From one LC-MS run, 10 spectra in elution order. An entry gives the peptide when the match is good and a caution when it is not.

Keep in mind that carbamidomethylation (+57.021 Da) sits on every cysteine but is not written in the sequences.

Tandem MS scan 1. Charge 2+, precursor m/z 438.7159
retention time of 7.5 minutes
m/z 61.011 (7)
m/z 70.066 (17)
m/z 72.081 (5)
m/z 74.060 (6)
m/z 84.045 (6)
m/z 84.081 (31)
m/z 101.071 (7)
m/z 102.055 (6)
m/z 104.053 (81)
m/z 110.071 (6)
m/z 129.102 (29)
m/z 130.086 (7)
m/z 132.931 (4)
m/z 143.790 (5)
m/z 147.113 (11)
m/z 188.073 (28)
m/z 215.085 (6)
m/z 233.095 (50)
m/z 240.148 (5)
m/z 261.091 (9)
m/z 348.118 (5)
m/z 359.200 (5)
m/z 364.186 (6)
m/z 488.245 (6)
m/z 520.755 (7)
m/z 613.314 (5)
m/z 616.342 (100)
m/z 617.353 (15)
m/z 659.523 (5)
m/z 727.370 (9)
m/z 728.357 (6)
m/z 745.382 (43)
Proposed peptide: MESERPK (0.50)
Peak annotations: 70.066 = Imm-P, 84.045 = Imm-E-H2O, 84.081 = Imm-K-NH3, 102.055 = Imm-E, 104.053 = Imm-M, 129.102 = y1-H2O, 130.086 = y1-NH3, 147.113 = y1, 233.095 = a2, 261.091 = b2, 348.118 = b3, 364.186 = y6-H2O^2, 616.342 = y5, 727.370 = y6-H2O, 728.357 = y6-NH3, 745.382 = y6

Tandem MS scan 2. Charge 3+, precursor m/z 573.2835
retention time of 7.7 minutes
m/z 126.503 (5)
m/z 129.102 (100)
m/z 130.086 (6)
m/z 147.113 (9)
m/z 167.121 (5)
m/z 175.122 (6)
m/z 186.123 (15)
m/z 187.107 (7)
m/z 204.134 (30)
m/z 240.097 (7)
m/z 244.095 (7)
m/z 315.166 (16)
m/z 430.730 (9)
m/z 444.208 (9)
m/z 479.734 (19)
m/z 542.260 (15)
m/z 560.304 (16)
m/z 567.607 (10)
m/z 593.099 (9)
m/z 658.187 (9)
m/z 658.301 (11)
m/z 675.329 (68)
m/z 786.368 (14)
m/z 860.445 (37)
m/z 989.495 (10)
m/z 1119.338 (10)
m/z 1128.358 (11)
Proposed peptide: unidentified

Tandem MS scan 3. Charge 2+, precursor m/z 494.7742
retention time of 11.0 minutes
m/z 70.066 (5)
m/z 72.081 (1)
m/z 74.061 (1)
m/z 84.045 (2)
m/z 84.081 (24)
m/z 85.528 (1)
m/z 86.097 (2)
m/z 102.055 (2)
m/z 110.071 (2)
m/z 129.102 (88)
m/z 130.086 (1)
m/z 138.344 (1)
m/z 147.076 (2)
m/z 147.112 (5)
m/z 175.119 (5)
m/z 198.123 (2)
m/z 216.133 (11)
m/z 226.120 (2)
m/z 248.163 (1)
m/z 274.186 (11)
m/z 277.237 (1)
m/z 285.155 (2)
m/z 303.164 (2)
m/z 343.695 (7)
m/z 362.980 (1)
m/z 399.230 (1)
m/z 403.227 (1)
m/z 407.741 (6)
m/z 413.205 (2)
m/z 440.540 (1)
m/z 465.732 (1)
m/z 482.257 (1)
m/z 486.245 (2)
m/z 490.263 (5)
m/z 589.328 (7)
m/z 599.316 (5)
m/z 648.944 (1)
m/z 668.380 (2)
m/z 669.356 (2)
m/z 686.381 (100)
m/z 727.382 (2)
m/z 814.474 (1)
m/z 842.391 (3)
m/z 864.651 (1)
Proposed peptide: none found

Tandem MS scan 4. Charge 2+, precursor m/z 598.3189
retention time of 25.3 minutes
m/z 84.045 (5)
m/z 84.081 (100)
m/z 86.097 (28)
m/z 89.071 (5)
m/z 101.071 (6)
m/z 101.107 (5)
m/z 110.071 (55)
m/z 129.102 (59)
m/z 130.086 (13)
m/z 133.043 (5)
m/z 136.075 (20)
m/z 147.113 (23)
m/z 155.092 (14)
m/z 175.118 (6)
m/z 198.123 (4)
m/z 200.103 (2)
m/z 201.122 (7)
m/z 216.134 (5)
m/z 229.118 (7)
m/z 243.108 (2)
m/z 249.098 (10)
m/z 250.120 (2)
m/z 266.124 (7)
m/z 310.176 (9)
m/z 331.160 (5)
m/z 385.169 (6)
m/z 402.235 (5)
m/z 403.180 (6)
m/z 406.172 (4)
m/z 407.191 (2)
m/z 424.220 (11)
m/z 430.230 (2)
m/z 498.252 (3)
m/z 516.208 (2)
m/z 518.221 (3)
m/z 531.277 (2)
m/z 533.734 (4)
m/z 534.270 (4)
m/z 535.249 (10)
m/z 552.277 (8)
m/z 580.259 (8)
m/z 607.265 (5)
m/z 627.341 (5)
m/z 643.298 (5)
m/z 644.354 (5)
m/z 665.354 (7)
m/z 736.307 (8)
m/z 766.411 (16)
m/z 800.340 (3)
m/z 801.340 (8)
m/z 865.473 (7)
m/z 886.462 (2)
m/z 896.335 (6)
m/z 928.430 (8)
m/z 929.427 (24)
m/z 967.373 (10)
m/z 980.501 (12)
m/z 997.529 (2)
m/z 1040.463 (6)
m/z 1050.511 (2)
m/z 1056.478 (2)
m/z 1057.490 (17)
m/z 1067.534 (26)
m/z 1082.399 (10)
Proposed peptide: unassigned

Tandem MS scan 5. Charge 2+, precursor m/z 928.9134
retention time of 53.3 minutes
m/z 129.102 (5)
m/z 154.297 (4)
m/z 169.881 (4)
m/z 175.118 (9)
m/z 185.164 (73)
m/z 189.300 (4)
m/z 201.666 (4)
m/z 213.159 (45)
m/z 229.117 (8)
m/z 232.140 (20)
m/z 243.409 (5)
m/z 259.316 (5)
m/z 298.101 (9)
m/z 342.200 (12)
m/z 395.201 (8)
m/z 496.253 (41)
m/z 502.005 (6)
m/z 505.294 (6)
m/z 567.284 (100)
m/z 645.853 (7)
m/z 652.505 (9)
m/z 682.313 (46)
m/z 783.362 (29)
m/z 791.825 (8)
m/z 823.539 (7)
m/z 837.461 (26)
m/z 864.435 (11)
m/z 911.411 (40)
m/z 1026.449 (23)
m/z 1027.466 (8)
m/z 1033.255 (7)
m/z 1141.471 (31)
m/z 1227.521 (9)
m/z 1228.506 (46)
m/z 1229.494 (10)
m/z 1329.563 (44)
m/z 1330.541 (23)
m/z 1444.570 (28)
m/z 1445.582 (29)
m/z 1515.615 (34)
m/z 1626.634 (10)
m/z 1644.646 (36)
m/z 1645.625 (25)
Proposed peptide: not identified

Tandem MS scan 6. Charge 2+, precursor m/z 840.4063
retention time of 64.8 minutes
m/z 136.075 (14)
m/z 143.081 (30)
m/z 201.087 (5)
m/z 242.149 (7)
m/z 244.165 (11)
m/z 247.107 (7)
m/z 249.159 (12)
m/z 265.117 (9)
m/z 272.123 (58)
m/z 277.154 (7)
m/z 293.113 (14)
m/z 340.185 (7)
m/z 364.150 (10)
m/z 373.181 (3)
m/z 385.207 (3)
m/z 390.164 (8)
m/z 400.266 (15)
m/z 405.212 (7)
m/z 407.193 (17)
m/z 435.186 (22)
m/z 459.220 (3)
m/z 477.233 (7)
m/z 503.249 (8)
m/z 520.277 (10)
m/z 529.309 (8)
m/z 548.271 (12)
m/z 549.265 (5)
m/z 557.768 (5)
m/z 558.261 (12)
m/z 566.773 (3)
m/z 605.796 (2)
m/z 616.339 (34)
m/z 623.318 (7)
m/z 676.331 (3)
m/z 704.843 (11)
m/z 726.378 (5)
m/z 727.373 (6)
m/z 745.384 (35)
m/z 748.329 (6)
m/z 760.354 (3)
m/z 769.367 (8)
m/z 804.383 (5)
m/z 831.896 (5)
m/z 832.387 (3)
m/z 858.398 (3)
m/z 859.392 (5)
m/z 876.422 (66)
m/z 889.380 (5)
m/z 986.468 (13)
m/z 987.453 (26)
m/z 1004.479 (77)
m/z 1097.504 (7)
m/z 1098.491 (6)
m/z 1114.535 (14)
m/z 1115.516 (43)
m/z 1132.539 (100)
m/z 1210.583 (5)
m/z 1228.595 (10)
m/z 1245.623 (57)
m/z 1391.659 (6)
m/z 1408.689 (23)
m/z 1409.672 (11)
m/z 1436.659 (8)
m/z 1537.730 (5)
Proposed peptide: no confident match

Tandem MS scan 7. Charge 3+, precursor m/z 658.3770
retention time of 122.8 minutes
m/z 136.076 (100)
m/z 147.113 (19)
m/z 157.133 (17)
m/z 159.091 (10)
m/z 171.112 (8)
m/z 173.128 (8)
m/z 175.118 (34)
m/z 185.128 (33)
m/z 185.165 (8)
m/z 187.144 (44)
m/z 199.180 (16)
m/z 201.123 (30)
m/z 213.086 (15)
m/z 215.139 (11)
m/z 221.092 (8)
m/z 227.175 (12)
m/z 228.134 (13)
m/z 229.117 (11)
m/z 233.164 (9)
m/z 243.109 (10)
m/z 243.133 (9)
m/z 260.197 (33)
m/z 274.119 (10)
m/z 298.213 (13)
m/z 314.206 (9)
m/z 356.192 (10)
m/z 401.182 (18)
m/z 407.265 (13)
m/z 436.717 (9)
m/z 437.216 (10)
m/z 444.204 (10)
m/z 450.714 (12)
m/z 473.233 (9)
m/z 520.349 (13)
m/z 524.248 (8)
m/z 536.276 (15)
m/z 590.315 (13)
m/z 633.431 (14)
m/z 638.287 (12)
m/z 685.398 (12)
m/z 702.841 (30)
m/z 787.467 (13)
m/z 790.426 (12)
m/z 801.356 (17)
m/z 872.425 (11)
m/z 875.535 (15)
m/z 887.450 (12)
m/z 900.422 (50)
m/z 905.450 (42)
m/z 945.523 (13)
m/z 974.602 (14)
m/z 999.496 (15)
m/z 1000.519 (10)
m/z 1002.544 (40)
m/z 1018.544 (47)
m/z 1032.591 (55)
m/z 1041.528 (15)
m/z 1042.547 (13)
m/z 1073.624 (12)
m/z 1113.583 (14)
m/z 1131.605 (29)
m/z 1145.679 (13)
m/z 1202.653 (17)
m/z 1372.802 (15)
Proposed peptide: no peptide assigned

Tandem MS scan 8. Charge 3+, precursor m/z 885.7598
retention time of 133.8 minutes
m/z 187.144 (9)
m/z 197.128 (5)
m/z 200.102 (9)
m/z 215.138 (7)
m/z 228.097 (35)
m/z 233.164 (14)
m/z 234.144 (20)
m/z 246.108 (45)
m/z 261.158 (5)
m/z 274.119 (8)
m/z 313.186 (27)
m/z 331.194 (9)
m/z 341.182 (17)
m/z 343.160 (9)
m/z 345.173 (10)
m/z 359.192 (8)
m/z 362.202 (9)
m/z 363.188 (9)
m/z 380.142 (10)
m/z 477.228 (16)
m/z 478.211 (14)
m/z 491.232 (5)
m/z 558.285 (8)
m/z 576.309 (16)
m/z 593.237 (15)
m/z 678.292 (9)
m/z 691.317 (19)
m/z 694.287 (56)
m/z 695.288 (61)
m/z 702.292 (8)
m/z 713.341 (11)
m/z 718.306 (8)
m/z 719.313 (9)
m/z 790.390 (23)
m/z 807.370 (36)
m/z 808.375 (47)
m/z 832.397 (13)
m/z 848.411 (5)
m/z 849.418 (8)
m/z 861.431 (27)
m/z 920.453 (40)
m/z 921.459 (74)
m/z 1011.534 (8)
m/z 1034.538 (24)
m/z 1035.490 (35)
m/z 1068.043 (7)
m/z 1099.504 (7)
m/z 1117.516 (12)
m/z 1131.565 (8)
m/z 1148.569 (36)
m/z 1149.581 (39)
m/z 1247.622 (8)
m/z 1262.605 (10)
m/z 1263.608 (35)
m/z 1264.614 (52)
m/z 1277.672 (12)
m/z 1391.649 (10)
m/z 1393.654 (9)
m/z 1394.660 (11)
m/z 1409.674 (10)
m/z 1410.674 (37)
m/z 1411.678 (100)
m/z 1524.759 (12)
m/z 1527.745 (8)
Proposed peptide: unknown
Seems to contain ions of: SGTIFDNILITDDESK (2+), giving 234.144 = y2, 246.108 = b3, 359.192 = b4, 363.188 = y3, 478.211 = y4, 593.237 = y5, 694.287 = y6, 807.370 = y7, 848.411 = b8, 920.453 = y8, 1262.605 = y11, 1409.674 = y12

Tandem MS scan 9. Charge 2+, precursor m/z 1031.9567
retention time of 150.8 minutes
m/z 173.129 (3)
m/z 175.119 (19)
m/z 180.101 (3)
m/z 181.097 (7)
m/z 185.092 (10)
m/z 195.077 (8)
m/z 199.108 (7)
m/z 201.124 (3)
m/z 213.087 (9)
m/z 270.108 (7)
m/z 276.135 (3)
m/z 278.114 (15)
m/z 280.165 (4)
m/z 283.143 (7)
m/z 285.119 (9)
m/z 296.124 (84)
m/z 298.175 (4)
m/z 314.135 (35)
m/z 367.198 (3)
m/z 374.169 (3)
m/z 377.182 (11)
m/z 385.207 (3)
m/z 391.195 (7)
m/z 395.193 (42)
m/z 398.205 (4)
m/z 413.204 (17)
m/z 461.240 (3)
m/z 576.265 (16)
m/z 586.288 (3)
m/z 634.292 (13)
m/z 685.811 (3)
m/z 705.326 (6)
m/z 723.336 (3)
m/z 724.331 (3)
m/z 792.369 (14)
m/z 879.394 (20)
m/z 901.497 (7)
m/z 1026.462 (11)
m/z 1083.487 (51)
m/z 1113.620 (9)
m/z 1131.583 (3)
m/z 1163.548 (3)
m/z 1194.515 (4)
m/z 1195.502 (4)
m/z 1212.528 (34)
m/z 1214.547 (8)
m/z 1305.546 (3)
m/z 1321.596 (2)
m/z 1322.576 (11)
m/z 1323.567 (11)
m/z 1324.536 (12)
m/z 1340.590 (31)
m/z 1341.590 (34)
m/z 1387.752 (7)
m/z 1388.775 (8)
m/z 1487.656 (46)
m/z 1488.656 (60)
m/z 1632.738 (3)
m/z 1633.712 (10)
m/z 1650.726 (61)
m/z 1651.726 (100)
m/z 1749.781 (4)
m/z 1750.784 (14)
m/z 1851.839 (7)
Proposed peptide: none found

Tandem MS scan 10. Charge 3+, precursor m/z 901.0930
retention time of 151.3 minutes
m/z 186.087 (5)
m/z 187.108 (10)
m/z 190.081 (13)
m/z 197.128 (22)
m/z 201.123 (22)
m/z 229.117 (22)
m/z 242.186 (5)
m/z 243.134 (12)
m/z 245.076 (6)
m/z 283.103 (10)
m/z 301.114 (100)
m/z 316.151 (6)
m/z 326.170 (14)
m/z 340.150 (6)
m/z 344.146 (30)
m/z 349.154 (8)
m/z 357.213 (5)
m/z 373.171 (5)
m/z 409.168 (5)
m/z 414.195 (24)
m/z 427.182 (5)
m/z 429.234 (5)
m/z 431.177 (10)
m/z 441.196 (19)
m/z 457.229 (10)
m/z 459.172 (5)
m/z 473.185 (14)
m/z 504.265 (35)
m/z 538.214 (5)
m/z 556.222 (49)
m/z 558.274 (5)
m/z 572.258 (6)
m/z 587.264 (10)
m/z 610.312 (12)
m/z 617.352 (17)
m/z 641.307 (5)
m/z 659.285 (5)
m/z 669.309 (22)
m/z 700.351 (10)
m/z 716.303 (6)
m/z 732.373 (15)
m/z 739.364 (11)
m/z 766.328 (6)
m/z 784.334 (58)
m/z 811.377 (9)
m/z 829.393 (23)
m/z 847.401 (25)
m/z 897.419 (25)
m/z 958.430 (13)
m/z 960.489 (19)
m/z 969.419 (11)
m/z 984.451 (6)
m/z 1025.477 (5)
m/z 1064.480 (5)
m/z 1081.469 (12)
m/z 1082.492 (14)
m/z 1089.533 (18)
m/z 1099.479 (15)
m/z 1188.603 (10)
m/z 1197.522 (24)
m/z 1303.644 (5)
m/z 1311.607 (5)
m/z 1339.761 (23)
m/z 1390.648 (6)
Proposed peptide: no reliable match

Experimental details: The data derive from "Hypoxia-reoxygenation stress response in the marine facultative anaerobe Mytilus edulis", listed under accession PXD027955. Organism: Mytilus edulis. Sample details: material: digestive gland mitochondria; extract: phosphoprotein enrichment; treatment: hypoxia-reoxygenation (10 min anoxia, 15 min reoxygenation). The digest was prepared with trypsin. Analysis was carried out on Q Exactive.